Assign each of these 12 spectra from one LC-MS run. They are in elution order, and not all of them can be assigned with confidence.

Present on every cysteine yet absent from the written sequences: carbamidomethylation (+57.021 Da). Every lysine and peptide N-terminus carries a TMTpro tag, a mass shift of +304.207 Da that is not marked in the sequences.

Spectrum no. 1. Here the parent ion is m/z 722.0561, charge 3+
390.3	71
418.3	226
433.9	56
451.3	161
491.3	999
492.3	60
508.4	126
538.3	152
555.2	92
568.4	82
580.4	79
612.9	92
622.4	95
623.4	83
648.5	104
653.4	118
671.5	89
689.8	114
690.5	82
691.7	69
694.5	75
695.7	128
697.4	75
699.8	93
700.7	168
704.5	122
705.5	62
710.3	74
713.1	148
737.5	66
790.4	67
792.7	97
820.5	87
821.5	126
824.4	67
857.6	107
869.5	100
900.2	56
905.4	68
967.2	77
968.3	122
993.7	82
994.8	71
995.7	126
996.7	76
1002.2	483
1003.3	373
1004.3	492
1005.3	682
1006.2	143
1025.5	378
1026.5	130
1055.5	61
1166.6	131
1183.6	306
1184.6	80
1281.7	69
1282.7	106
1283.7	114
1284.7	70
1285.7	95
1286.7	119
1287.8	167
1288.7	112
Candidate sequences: {"KEN(+0.98)QWCEEK": "98%"}
Modifications: deamidation on N3; Mass error: +0.6 ppm; Intensity explained: 23%
Assigned peaks:
390.3	71	unknown
418.3	226	unknown
433.9	56	b2(2+)
451.3	161	y1
491.3	999	b3(2+)
492.3	60	unknown
508.4	126	unknown
538.3	152	unknown
555.2	92	unknown
568.4	82	unknown
580.4	79	y2
612.9	92	unknown
622.4	95	unknown
623.4	83	unknown
648.5	104	b5(2+)
653.4	118	unknown
671.5	89	unknown
689.8	114	unknown
690.5	82	unknown
691.7	69	unknown
694.5	75	unknown
695.7	128	unknown
697.4	75	unknown
699.8	93	unknown
700.7	168	unknown
704.5	122	unknown
705.5	62	unknown
710.3	74	unknown
713.1	148	unknown
737.5	66	b1
790.4	67	unknown
792.7	97	unknown
820.5	87	unknown
821.5	126	unknown
824.4	67	unknown
857.6	107	b8(2+)
869.5	100	y4
900.2	56	unknown
905.4	68	unknown
967.2	77	unknown
968.3	122	unknown
993.7	82	unknown
994.8	71	unknown
995.7	126	unknown
996.7	76	unknown
1002.2	483	unknown
1003.3	373	unknown
1004.3	492	unknown
1005.3	682	unknown
1006.2	143	unknown
1025.5	378	unknown
1026.5	130	unknown
1055.5	61	y5
1166.6	131	unknown
1183.6	306	y6
1184.6	80	y6 isotope
1281.7	69	unknown
1282.7	106	unknown
1283.7	114	unknown
1284.7	70	unknown
1285.7	95	unknown
1286.7	119	unknown
1287.8	167	unknown
1288.7	112	unknown

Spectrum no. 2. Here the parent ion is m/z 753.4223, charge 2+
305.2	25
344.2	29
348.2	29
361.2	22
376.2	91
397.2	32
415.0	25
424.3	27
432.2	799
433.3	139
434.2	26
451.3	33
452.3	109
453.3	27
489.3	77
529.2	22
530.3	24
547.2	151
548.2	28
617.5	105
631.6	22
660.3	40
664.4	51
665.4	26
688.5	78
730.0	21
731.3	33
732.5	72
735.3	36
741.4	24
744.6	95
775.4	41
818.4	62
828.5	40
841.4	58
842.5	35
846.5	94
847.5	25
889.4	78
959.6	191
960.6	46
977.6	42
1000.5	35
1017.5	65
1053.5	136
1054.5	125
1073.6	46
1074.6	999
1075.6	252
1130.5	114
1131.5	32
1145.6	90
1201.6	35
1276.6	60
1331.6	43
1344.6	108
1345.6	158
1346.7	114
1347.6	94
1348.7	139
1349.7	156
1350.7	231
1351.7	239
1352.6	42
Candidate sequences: {"ALQASALN(+0.98)AWR": "99%"}
Modifications: deamidation on N8; Mass error: -1.5 ppm; Intensity explained: 62%
Assigned peaks:
305.2	25	unknown
344.2	29	y2-NH3
348.2	29	a1
361.2	22	y2
376.2	91	b1
397.2	32	unknown
415.0	25	unknown
424.3	27	unknown
432.2	799	y3
433.3	139	y3 isotope
434.2	26	unknown
451.3	33	unknown
452.3	109	unknown
453.3	27	unknown
489.3	77	b2
529.2	22	y4-H2O
530.3	24	y4-NH3
547.2	151	y4
548.2	28	y4 isotope
617.5	105	b3
631.6	22	unknown
660.3	40	unknown
664.4	51	unknown
665.4	26	unknown
688.5	78	b4
730.0	21	unknown
731.3	33	y6
732.5	72	unknown
735.3	36	unknown
741.4	24	unknown
744.6	95	parent-H2O(2+)
775.4	41	b5
818.4	62	y7
828.5	40	b6-H2O
841.4	58	unknown
842.5	35	unknown
846.5	94	b6
847.5	25	b6 isotope
889.4	78	y8
959.6	191	b7
960.6	46	b7 isotope
977.6	42	unknown
1000.5	35	y9-NH3
1017.5	65	y9
1053.5	136	unknown
1054.5	125	unknown
1073.6	46	unknown
1074.6	999	b8
1075.6	252	b8 isotope
1130.5	114	y10
1131.5	32	y10 isotope
1145.6	90	b9
1201.6	35	unknown
1276.6	60	unknown
1331.6	43	b10
1344.6	108	unknown
1345.6	158	unknown
1346.7	114	unknown
1347.6	94	unknown
1348.7	139	unknown
1349.7	156	unknown
1350.7	231	unknown
1351.7	239	unknown
1352.6	42	unknown

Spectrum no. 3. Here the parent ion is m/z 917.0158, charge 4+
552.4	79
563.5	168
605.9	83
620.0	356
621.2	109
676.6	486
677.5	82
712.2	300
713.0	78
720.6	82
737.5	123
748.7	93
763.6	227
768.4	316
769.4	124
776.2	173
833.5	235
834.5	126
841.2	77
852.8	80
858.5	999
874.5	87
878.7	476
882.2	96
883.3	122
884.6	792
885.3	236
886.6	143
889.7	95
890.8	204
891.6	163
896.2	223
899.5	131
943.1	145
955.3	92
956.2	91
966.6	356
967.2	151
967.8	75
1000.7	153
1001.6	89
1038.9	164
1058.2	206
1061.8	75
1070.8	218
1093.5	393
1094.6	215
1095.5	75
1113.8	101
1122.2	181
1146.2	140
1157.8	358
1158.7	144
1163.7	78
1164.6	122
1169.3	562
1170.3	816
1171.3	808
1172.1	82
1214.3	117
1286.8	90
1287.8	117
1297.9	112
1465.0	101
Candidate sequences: {"KPYQLIAQDN(+0.98)ETEKPIDSETK": "98%"}
Modifications: deamidation on N10; Mass error: -0.3 ppm; Intensity explained: 53%
Assigned peaks:
552.4	79	y2
563.5	168	b4(2+)
605.9	83	unknown
620.0	356	b5(2+)
621.2	109	unknown
676.6	486	b6(2+)
677.5	82	unknown
712.2	300	b7(2+)
713.0	78	unknown
720.6	82	unknown
737.5	123	b1
748.7	93	y14(3+)
763.6	227	y8(2+)
768.4	316	y4
769.4	124	y4 isotope
776.2	173	b8(2+)
833.5	235	b9(2+)
834.5	126	unknown
841.2	77	unknown
852.8	80	unknown
858.5	999	b14(3+)
874.5	87	unknown
878.7	476	y10(2+)
882.2	96	b10-H2O(2+)
883.3	122	y5
884.6	792	unknown
885.3	236	unknown
886.6	143	unknown
889.7	95	unknown
890.8	204	unknown
891.6	163	unknown
896.2	223	unknown
899.5	131	unknown
943.1	145	y11(2+)
955.3	92	unknown
956.2	91	unknown
966.6	356	b17(3+)
967.2	151	unknown
967.8	75	unknown
1000.7	153	y12(2+)
1001.6	89	unknown
1038.9	164	b19(3+)
1058.2	206	y13(2+)
1061.8	75	b13-H2O(2+)
1070.8	218	b13(2+)
1093.5	393	y7
1094.6	215	y7 isotope
1095.5	75	unknown
1113.8	101	unknown
1122.2	181	y14(2+)
1146.2	140	unknown
1157.8	358	y15(2+)
1158.7	144	unknown
1163.7	78	unknown
1164.6	122	unknown
1169.3	562	unknown
1170.3	816	unknown
1171.3	808	unknown
1172.1	82	unknown
1214.3	117	y16(2+)
1286.8	90	b14(2+)
1287.8	117	unknown
1297.9	112	unknown
1465.0	101	y20(2+)

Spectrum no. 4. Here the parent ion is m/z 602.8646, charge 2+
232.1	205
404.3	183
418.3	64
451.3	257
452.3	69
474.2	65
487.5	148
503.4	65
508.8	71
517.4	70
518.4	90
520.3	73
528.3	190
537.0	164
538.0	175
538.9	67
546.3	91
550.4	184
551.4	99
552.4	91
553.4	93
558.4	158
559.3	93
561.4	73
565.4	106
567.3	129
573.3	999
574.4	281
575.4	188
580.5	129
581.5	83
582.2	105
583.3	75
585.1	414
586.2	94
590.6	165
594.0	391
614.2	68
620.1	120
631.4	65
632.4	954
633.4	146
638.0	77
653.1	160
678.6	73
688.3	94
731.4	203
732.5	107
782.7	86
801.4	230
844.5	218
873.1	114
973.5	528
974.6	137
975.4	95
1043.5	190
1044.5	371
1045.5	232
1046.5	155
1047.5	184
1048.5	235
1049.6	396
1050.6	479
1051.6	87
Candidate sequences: {"VLDVLEGR": "99%"}
Modifications: only the fixed ones; Mass error: -0.1 ppm; Intensity explained: 41%
Assigned peaks:
232.1	205	y2
404.3	183	b1
418.3	64	unknown
451.3	257	unknown
452.3	69	unknown
474.2	65	y4
487.5	148	unknown
503.4	65	unknown
508.8	71	unknown
517.4	70	b2
518.4	90	unknown
520.3	73	unknown
528.3	190	unknown
537.0	164	unknown
538.0	175	unknown
538.9	67	unknown
546.3	91	unknown
550.4	184	unknown
551.4	99	unknown
552.4	91	unknown
553.4	93	unknown
558.4	158	unknown
559.3	93	unknown
561.4	73	unknown
565.4	106	unknown
567.3	129	unknown
573.3	999	y5
574.4	281	y5 isotope
575.4	188	unknown
580.5	129	unknown
581.5	83	unknown
582.2	105	unknown
583.3	75	unknown
585.1	414	unknown
586.2	94	unknown
590.6	165	unknown
594.0	391	parent-H2O(2+)
614.2	68	b3-H2O
620.1	120	unknown
631.4	65	unknown
632.4	954	b3
633.4	146	b3 isotope
638.0	77	unknown
653.1	160	unknown
678.6	73	unknown
688.3	94	y6
731.4	203	b4
732.5	107	b4 isotope
782.7	86	unknown
801.4	230	y7
844.5	218	b5
873.1	114	unknown
973.5	528	b6
974.6	137	b6 isotope
975.4	95	unknown
1043.5	190	unknown
1044.5	371	unknown
1045.5	232	unknown
1046.5	155	unknown
1047.5	184	unknown
1048.5	235	unknown
1049.6	396	unknown
1050.6	479	unknown
1051.6	87	unknown

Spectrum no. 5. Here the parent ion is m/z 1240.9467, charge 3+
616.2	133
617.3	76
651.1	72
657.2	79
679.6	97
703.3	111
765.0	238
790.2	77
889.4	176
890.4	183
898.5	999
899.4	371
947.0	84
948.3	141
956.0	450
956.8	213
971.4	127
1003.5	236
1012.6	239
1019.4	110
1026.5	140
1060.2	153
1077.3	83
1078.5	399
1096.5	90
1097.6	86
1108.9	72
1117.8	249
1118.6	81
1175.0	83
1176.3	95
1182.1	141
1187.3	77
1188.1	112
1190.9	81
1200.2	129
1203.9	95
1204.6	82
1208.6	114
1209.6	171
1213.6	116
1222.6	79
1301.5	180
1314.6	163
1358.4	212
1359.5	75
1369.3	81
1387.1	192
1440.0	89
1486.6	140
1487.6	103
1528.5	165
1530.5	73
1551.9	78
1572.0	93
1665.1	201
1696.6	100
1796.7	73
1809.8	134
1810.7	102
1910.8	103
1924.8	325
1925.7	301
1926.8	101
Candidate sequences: {"SPPWAGAGGTGAGDPILDPGLGLGPGQASASSPDDGGR as its M+1 isotope": "90%"}
Modifications: only the fixed ones; Intensity explained: 64%
Assigned peaks:
616.2	133	y6
617.3	76	unknown
651.1	72	y14(2+)
657.2	79	unknown
679.6	97	y15(2+)
703.3	111	y7
765.0	238	y17(2+)
790.2	77	y8
889.4	176	y20-H2O(2+)
890.4	183	unknown
898.5	999	y20(2+)
899.4	371	unknown
947.0	84	y21-H2O(2+)
948.3	141	y10
956.0	450	y21(2+)
956.8	213	unknown
971.4	127	b7
1003.5	236	y22-H2O(2+)
1012.6	239	y22(2+)
1019.4	110	y11
1026.5	140	unknown
1060.2	153	unknown
1077.3	83	unknown
1078.5	399	unknown
1096.5	90	b21(2+)
1097.6	86	unknown
1108.9	72	unknown
1117.8	249	y24(2+)
1118.6	81	unknown
1175.0	83	y25(2+)
1176.3	95	unknown
1182.1	141	unknown
1187.3	77	y13-NH3
1188.1	112	unknown
1190.9	81	unknown
1200.2	129	unknown
1203.9	95	y26(2+)
1204.6	82	unknown
1208.6	114	unknown
1209.6	171	unknown
1213.6	116	unknown
1222.6	79	unknown
1301.5	180	y14
1314.6	163	b12
1358.4	212	y15
1359.5	75	y15 isotope
1369.3	81	unknown
1387.1	192	b28(2+)
1440.0	89	unknown
1486.6	140	b14
1487.6	103	b14 isotope
1528.5	165	y17
1530.5	73	unknown
1551.9	78	unknown
1572.0	93	unknown
1665.1	201	y37(2+)
1696.6	100	b16
1796.7	73	unknown
1809.8	134	b17
1810.7	102	b17 isotope
1910.8	103	y21
1924.8	325	b18
1925.7	301	b18 isotope
1926.8	101	unknown

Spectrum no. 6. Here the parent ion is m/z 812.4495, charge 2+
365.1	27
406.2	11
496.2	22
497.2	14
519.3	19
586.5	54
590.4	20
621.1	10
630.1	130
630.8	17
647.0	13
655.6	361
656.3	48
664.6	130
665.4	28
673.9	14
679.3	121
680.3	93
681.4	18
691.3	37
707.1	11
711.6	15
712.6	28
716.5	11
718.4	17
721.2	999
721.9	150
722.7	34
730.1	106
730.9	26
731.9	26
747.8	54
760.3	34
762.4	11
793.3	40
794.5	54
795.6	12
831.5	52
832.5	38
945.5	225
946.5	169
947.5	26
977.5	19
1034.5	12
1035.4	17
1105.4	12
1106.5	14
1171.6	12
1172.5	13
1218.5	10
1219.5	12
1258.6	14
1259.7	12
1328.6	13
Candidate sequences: {"TLAQLNPESSLF": "90%"}
Modifications: only the fixed ones; Mass error: +0.3 ppm; Intensity explained: 18%
Assigned peaks:
365.1	27	unknown
406.2	11	unknown
496.2	22	unknown
497.2	14	unknown
519.3	19	unknown
586.5	54	unknown
590.4	20	b3
621.1	10	unknown
630.1	130	unknown
630.8	17	unknown
647.0	13	unknown
655.6	361	unknown
656.3	48	unknown
664.6	130	unknown
665.4	28	unknown
673.9	14	unknown
679.3	121	y6
680.3	93	unknown
681.4	18	unknown
691.3	37	unknown
707.1	11	unknown
711.6	15	unknown
712.6	28	unknown
716.5	11	unknown
718.4	17	unknown
721.2	999	unknown
721.9	150	unknown
722.7	34	unknown
730.1	106	unknown
730.9	26	unknown
731.9	26	unknown
747.8	54	unknown
760.3	34	unknown
762.4	11	unknown
793.3	40	y7
794.5	54	unknown
795.6	12	unknown
831.5	52	b5
832.5	38	unknown
945.5	225	b6
946.5	169	b6 isotope
947.5	26	unknown
977.5	19	unknown
1034.5	12	unknown
1035.4	17	unknown
1105.4	12	unknown
1106.5	14	unknown
1171.6	12	unknown
1172.5	13	unknown
1218.5	10	unknown
1219.5	12	unknown
1258.6	14	unknown
1259.7	12	unknown
1328.6	13	unknown

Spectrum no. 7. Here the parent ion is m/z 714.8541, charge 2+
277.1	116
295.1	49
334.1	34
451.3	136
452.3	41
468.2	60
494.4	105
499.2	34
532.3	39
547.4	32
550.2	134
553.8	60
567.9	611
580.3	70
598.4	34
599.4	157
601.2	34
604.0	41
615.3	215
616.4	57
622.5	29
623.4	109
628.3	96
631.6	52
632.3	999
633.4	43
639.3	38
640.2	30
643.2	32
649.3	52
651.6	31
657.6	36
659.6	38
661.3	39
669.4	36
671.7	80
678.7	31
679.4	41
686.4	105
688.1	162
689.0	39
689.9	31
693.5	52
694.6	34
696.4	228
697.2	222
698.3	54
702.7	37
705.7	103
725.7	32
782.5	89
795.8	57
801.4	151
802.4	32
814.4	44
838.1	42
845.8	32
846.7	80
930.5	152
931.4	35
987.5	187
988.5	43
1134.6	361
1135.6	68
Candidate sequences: {"YFVSEGFEF": "99%"}
Modifications: only the fixed ones; Mass error: +0.2 ppm; Intensity explained: 34%
Assigned peaks:
277.1	116	y2-H2O
295.1	49	y2
334.1	34	unknown
451.3	136	unknown
452.3	41	unknown
468.2	60	b1
494.4	105	unknown
499.2	34	y4
532.3	39	unknown
547.4	32	unknown
550.2	134	unknown
553.8	60	unknown
567.9	611	unknown
580.3	70	unknown
598.4	34	unknown
599.4	157	unknown
601.2	34	unknown
604.0	41	unknown
615.3	215	b2
616.4	57	b2 isotope
622.5	29	unknown
623.4	109	unknown
628.3	96	y5
631.6	52	unknown
632.3	999	unknown
633.4	43	unknown
639.3	38	unknown
640.2	30	unknown
643.2	32	unknown
649.3	52	unknown
651.6	31	unknown
657.6	36	unknown
659.6	38	unknown
661.3	39	unknown
669.4	36	unknown
671.7	80	unknown
678.7	31	unknown
679.4	41	unknown
686.4	105	a3
688.1	162	unknown
689.0	39	unknown
689.9	31	unknown
693.5	52	unknown
694.6	34	unknown
696.4	228	b3-H2O
697.2	222	unknown
698.3	54	unknown
702.7	37	unknown
705.7	103	parent-H2O(2+)
725.7	32	unknown
782.5	89	unknown
795.8	57	unknown
801.4	151	b4
802.4	32	b4 isotope
814.4	44	y7
838.1	42	unknown
845.8	32	unknown
846.7	80	unknown
930.5	152	b5
931.4	35	b5 isotope
987.5	187	b6
988.5	43	b6 isotope
1134.6	361	b7
1135.6	68	b7 isotope

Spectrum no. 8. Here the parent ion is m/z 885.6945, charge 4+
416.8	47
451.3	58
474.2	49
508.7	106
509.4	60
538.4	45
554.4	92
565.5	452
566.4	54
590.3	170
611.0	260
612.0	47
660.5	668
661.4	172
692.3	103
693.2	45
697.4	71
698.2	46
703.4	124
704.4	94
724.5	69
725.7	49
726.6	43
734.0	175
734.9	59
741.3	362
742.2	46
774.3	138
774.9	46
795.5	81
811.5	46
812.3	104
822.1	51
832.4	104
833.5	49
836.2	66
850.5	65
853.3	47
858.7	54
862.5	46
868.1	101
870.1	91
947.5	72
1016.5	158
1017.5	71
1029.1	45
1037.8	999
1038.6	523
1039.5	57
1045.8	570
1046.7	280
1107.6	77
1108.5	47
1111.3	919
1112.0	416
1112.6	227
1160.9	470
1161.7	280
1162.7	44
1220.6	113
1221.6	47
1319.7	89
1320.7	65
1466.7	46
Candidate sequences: {"DAVLEDCLVMPDQEIVFPLDM(+15.99)GIVGHVAH": "55%", "DAVLEDCLVM(+15.99)PDQEIVFPLDMGIVGHVAH": "30%"}
Same sequence; the site is what is uncertain.
Assigned peaks for the first candidate:
416.8	47	unknown
451.3	58	unknown
474.2	49	unknown
508.7	106	unknown
509.4	60	unknown
538.4	45	unknown
554.4	92	b7(2+)
565.5	452	unknown
566.4	54	unknown
590.3	170	b3
611.0	260	b8(2+)
612.0	47	unknown
660.5	668	b9(2+)
661.4	172	unknown
692.3	103	unknown
693.2	45	unknown
697.4	71	unknown
698.2	46	unknown
703.4	124	b4
704.4	94	unknown
724.5	69	unknown
725.7	49	unknown
726.6	43	unknown
734.0	175	unknown
734.9	59	unknown
741.3	362	y20(3+)
742.2	46	unknown
774.3	138	y21(3+) or b11(2+)
774.9	46	unknown
795.5	81	unknown
811.5	46	unknown
812.3	104	unknown
822.1	51	unknown
832.4	104	b5
833.5	49	b5 isotope
836.2	66	unknown
850.5	65	unknown
853.3	47	unknown
858.7	54	unknown
862.5	46	unknown
868.1	101	unknown
870.1	91	unknown
947.5	72	b6
1016.5	158	unknown
1017.5	71	unknown
1029.1	45	unknown
1037.8	999	unknown
1038.6	523	unknown
1039.5	57	unknown
1045.8	570	y19(2+)
1046.7	280	unknown
1107.6	77	b7
1108.5	47	b7 isotope
1111.3	919	y20(2+)
1112.0	416	unknown
1112.6	227	unknown
1160.9	470	y21(2+)
1161.7	280	unknown
1162.7	44	unknown
1220.6	113	b8
1221.6	47	b8 isotope
1319.7	89	b9
1320.7	65	b9 isotope
1466.7	46	y26-H2O(2+)

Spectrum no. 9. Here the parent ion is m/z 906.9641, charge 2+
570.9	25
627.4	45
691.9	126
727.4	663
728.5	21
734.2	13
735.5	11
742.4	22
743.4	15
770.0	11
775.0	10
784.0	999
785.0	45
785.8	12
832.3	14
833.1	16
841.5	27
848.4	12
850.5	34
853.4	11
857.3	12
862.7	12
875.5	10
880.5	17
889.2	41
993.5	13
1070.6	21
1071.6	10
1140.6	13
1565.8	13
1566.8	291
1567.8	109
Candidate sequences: {"GTEAAGAMFLEAIPM": "90%"}
Modifications: only the fixed ones; Mass error: +0.8 ppm; Intensity explained: 15%
Assigned peaks:
570.9	25	unknown
627.4	45	unknown
691.9	126	unknown
727.4	663	unknown
728.5	21	unknown
734.2	13	unknown
735.5	11	unknown
742.4	22	unknown
743.4	15	unknown
770.0	11	unknown
775.0	10	unknown
784.0	999	unknown
785.0	45	unknown
785.8	12	unknown
832.3	14	unknown
833.1	16	unknown
841.5	27	unknown
848.4	12	unknown
850.5	34	unknown
853.4	11	unknown
857.3	12	unknown
862.7	12	unknown
875.5	10	unknown
880.5	17	unknown
889.2	41	unknown
993.5	13	b8
1070.6	21	unknown
1071.6	10	unknown
1140.6	13	unknown
1565.8	13	unknown
1566.8	291	b13
1567.8	109	b13 isotope

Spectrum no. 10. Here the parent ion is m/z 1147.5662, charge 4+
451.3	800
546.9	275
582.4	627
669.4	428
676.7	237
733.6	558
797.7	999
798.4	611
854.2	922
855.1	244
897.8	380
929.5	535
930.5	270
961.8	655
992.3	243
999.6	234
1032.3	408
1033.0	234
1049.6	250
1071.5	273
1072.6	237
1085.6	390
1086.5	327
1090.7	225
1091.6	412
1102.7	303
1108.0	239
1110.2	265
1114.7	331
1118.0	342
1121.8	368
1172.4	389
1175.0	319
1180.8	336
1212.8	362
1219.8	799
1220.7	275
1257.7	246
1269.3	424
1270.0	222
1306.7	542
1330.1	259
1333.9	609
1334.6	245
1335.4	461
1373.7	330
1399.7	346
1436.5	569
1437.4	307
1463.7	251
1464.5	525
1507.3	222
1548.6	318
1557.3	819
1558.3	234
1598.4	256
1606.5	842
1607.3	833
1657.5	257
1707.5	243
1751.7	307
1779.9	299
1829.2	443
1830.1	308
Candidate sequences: {"FRPASDNPYLQLSQEEEDLEMESVVTTSGVMESMK as its M+2 isotope": "95%"}
Modifications: only the fixed ones; Intensity explained: 45%
Assigned peaks:
451.3	800	y1
546.9	275	b7(2+)
582.4	627	y2
669.4	428	y3
676.7	237	b9(2+)
733.6	558	b10(2+)
797.7	999	b11(2+)
798.4	611	y4
854.2	922	b12(2+)
855.1	244	unknown
897.8	380	b13(2+)
929.5	535	y5
930.5	270	y5 isotope
961.8	655	b14(2+)
992.3	243	unknown
999.6	234	unknown
1032.3	408	unknown
1033.0	234	unknown
1049.6	250	unknown
1071.5	273	unknown
1072.6	237	unknown
1085.6	390	y7
1086.5	327	y7 isotope
1090.7	225	b16(2+)
1091.6	412	unknown
1102.7	303	unknown
1108.0	239	unknown
1110.2	265	unknown
1114.7	331	unknown
1118.0	342	unknown
1121.8	368	unknown
1172.4	389	unknown
1175.0	319	unknown
1180.8	336	unknown
1212.8	362	b18(2+)
1219.8	799	unknown
1220.7	275	unknown
1257.7	246	unknown
1269.3	424	b19(2+)
1270.0	222	unknown
1306.7	542	unknown
1330.1	259	unknown
1333.9	609	b20(2+)
1334.6	245	unknown
1335.4	461	unknown
1373.7	330	unknown
1399.7	346	unknown
1436.5	569	unknown
1437.4	307	unknown
1463.7	251	b22(2+)
1464.5	525	unknown
1507.3	222	b23(2+)
1548.6	318	unknown
1557.3	819	unknown
1558.3	234	unknown
1598.4	256	unknown
1606.5	842	b25(2+)
1607.3	833	unknown
1657.5	257	unknown
1707.5	243	b27(2+)
1751.7	307	unknown
1779.9	299	unknown
1829.2	443	b30(2+)
1830.1	308	unknown

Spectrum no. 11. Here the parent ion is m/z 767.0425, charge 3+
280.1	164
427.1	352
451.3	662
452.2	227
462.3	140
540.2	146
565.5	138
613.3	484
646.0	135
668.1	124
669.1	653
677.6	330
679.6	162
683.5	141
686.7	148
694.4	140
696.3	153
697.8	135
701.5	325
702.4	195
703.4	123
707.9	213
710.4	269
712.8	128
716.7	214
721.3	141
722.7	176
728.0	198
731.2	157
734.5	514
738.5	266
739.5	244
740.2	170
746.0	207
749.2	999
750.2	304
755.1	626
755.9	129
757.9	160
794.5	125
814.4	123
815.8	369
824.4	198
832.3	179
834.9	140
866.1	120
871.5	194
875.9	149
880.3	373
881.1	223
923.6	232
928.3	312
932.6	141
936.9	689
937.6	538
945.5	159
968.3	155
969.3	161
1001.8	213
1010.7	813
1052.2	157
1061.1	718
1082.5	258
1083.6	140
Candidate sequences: {"DLYQVSNTELYEIFTC": "90%"}
Modifications: only the fixed ones; Mass error: +0.3 ppm; Intensity explained: 39%
Assigned peaks:
280.1	164	y2
427.1	352	y3
451.3	662	unknown
452.2	227	unknown
462.3	140	unknown
540.2	146	y4
565.5	138	unknown
613.3	484	b8(2+)
646.0	135	unknown
668.1	124	unknown
669.1	653	y5 or b9-H2O(2+)
677.6	330	unknown
679.6	162	unknown
683.5	141	unknown
686.7	148	unknown
694.4	140	unknown
696.3	153	b3
697.8	135	unknown
701.5	325	unknown
702.4	195	unknown
703.4	123	unknown
707.9	213	unknown
710.4	269	unknown
712.8	128	unknown
716.7	214	unknown
721.3	141	unknown
722.7	176	unknown
728.0	198	unknown
731.2	157	unknown
734.5	514	b10(2+)
738.5	266	unknown
739.5	244	unknown
740.2	170	unknown
746.0	207	unknown
749.2	999	unknown
750.2	304	unknown
755.1	626	unknown
755.9	129	unknown
757.9	160	unknown
794.5	125	unknown
814.4	123	y6-H2O
815.8	369	b11(2+)
824.4	198	b4
832.3	179	y6
834.9	140	unknown
866.1	120	unknown
871.5	194	unknown
875.9	149	unknown
880.3	373	b12(2+)
881.1	223	unknown
923.6	232	b5
928.3	312	unknown
932.6	141	unknown
936.9	689	b13(2+)
937.6	538	unknown
945.5	159	y7
968.3	155	unknown
969.3	161	unknown
1001.8	213	b14-H2O(2+)
1010.7	813	b14(2+) or b6
1052.2	157	b15-H2O(2+)
1061.1	718	b15(2+)
1082.5	258	unknown
1083.6	140	unknown

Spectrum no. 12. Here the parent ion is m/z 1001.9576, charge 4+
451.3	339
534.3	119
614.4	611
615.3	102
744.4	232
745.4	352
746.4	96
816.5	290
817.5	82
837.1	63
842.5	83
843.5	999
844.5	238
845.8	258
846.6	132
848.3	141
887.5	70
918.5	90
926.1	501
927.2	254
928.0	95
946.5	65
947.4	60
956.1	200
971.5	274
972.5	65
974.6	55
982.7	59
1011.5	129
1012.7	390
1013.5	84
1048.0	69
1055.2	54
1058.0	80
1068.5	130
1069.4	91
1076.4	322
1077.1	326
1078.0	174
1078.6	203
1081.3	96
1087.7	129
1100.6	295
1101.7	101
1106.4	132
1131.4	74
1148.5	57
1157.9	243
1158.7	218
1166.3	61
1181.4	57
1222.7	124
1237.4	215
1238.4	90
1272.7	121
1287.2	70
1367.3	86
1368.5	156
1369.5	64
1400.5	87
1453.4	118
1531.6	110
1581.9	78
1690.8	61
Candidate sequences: {"NDPLVQEN(+0.98)GCEEYGIMCPMEEVMSAAMYK": "90%"}
Modifications: deamidation on N8; Mass error: +0.9 ppm; Intensity explained: 62%
Assigned peaks:
451.3	339	y1
534.3	119	b2
614.4	611	y2
615.3	102	y2 isotope
744.4	232	b4
745.4	352	y3
746.4	96	y3 isotope
816.5	290	y4
817.5	82	y4 isotope
837.1	63	unknown
842.5	83	unknown
843.5	999	b5
844.5	238	b5 isotope
845.8	258	unknown
846.6	132	unknown
848.3	141	unknown
887.5	70	y5
918.5	90	unknown
926.1	501	y13(2+)
927.2	254	unknown
928.0	95	unknown
946.5	65	unknown
947.4	60	unknown
956.1	200	b14(2+)
971.5	274	b6
972.5	65	b6 isotope
974.6	55	y6
982.7	59	y14-H2O(2+)
1011.5	129	unknown
1012.7	390	b15(2+)
1013.5	84	unknown
1048.0	69	y15(2+)
1055.2	54	unknown
1058.0	80	unknown
1068.5	130	unknown
1069.4	91	unknown
1076.4	322	y16(2+)
1077.1	326	unknown
1078.0	174	unknown
1078.6	203	unknown
1081.3	96	unknown
1087.7	129	unknown
1100.6	295	b7
1101.7	101	b7 isotope
1106.4	132	unknown
1131.4	74	unknown
1148.5	57	unknown
1157.9	243	b17(2+) or y17(2+)
1158.7	218	unknown
1166.3	61	unknown
1181.4	57	unknown
1222.7	124	y18(2+)
1237.4	215	unknown
1238.4	90	unknown
1272.7	121	b9
1287.2	70	y19(2+)
1367.3	86	y20(2+)
1368.5	156	unknown
1369.5	64	unknown
1400.5	87	unknown
1453.4	118	y22(2+)
1531.6	110	unknown
1581.9	78	y24(2+)
1690.8	61	unknown

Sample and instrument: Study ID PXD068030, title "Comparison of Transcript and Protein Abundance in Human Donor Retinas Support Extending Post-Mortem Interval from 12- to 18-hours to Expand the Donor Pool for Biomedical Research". Origin (species): Homo sapiens. Experimental condition: material: retina (macular punch inferior to fovea); mixed in multiplex: post-mortem interval 12 h and 18 h, 7 donors; fraction: high pH fraction 25% acetonitrile. Proteolysis: trypsin. Spectra were acquired by CID fragmentation; the instrument was Orbitrap Eclipse. Expect fragment mass errors of up to 0.5 m/z.